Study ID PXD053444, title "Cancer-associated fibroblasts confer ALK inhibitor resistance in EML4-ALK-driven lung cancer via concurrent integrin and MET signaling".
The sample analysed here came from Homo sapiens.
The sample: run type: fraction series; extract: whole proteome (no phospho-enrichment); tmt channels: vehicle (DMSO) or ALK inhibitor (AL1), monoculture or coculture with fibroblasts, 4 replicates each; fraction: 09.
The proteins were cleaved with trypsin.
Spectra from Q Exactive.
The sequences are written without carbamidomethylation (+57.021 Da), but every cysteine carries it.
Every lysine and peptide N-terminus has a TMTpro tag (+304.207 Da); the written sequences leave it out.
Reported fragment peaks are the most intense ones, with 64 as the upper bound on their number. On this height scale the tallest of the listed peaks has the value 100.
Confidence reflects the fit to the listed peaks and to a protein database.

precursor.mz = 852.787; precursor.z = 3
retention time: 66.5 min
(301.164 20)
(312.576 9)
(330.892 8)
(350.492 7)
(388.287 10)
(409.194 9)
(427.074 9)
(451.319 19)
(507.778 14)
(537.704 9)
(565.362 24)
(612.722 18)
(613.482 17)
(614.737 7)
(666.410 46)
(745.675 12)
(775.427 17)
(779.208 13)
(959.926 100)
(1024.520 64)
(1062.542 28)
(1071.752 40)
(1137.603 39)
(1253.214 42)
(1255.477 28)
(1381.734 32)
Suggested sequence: AVENGSEALMILDDQTNK
Certainty: 90%
Chemical formula: C96[13C]14H184N24[15N]4O38S
Monoisotopic mass: 2555.3398 Da
From protein: Disabled homolog 2 (DAB2, P98082)
Observed mass: 2555.339 Da
Order taken from the database: A1-G5, S6-A8, M10-I11, D13-Q15
Peak assignments:
* 451.319 = y1
* 565.362 = y2
* 666.410 = y3
* 775.427 = b5
* 1024.520 = y6
* 1062.542 = b8
* 1137.603 = y7
* 1381.734 = y9